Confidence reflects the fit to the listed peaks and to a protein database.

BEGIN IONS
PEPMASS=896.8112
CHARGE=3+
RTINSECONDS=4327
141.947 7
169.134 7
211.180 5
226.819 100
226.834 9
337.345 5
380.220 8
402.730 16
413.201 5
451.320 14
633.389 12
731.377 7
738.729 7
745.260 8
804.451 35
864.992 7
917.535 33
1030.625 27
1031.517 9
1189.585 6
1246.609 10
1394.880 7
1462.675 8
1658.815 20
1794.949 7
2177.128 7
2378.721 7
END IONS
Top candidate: (+304.21)-ASGINGILPVSEGGTGSGVTLNNNR
Estimated probability: 0.90
Modified residues: a TMTpro tag on the N-terminus
Molecular formula: C106[13C]7H191N33[15N]2O40
Precursor mass error: -1.7 ppm
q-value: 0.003
From protein: Cell wall surface anchor family protein (Bd0705, Q6MPY3)
Stretches of unproven order: A1-I4, N5-G6, P9-V10, S11-E12, G14-T15, G16-V19, T20-R25
Matched peaks: y6 at 731.377 | y10 at 1031.517 | y12 at 1189.585 | y13 at 1246.609 | y15 at 1462.675 | y17 at 1658.815 | b4 at 633.389 | b6 at 804.451 | b7 at 917.535 | b8 at 1030.625 | internal PVSE at 413.201

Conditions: Source organism: Bdellovibrio bacteriovorus HD100. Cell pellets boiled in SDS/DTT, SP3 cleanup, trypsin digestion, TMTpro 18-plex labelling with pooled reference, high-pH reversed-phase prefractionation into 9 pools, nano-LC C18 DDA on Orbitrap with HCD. Recorded for this sample: strain: HD100 and K-12 MG1655; material: cell pellet; genotype: wild type; medium: Ca/HEPES buffer. Digestion enzyme: trypsin. Acquisition instrument: Orbitrap Fusion Lumos.